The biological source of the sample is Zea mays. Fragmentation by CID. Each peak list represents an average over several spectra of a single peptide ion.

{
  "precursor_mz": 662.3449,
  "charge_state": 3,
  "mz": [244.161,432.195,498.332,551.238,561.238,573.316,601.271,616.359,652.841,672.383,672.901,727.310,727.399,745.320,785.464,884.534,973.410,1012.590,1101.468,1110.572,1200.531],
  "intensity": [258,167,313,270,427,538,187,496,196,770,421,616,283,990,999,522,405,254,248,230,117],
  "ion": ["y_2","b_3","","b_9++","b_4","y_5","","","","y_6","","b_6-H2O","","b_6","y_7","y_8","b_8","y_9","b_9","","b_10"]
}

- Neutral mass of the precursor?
  1984.013 Da, found by subtracting 1.00728 from the m/z and multiplying the difference by 3.

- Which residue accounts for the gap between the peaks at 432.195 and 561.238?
  The observed gap, 129.043, agrees with the residue mass of glutamate (E), 129.043.

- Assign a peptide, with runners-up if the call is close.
  FHFEPSPMQVLVTEVPK (99%)

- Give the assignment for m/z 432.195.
  m/z: 432.195 | Ion: b_3 | Description: the first 3 residues (FHF), charge 1+

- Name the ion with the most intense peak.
  Identity of m/z 785.464: y_7 - the last 7 residues (LVTEVPK), charge 1+.